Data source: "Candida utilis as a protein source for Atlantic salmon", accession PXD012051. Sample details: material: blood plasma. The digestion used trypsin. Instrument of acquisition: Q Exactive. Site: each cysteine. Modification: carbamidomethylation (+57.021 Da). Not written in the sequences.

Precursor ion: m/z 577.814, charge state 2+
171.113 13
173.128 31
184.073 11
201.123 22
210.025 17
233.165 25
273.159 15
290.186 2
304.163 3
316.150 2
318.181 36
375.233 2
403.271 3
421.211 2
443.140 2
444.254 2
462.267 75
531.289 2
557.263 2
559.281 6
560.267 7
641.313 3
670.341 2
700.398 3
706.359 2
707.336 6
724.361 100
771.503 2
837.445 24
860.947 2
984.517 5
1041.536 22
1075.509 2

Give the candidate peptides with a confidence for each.
IGFIFN[Deamidated]SISR [almost certain]

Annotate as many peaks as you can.
171.113 b2 | 173.128 internal-SI-CO | 201.123 internal-SI | 290.186 a3 | 316.150 internal-N[Deamidated]SI | 318.181 b3 | 375.233 y3 | 444.254 y4-H2O | 462.267 y4 | 559.281 y5-H2O | 560.267 y5-NH3 | 707.336 y6-NH3 | 724.361 y6 | 837.445 y7 | 984.517 y8 | 1041.536 y9

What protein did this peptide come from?
Fibulin-1 (FBLN1, B5X3N0), residues 373 to 382 (other genes whose proteins hold it: 2).

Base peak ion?
Ion: y6. m/z: 724.361. Corresponds to the last 6 residues (FNSISR), charge 1+.

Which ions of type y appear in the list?
y3, y4, y6, y7, y8 and y9.